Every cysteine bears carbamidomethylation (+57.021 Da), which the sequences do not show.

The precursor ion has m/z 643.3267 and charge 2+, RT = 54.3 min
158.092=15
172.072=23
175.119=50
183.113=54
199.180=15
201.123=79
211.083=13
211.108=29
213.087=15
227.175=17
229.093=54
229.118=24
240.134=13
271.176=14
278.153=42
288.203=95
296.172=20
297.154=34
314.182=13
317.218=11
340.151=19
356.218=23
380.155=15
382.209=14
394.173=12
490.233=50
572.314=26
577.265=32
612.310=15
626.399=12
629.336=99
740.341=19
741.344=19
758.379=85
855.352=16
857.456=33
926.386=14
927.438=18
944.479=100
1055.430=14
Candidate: GNGLSVEGPSVRN (0.99)
Modified residues: none
Chemical formula: C52H88N18O20
Theoretical neutral mass: 1284.6422 Da
Error: -2.6 ppm
Bonds covered: 6 of 12
From protein: SoxAX cytochrome complex subunit A (soxA, Q5LUQ7)
Order not shown by the fragments: G1-N2, S5-V6, P9-N13
Peak annotations: {"172.072": "b2", "211.083": "b3-18", "229.093": "b3", "572.314": "y5", "612.310": "y6-17", "629.336": "y6", "758.379": "y7", "944.479": "y9"}
Further peaks fit a co-eluting peptide: EVEADYSPDMK, 2+, precursor 642.28. Ions: b2 229.118, y2 278.153, y4 490.233, y5 577.265, y7 855.352, y8 926.386, y9 1055.430

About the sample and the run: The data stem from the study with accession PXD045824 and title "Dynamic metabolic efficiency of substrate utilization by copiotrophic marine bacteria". Organisms in this study: Alteromonas macleodii and Ruegeria pomeroyi DSS-3. Recorded for this sample: strain: DSS-3; material: cells; medium: glucose + acetate. The protease used was trypsin. Acquisition instrument: Orbitrap Fusion.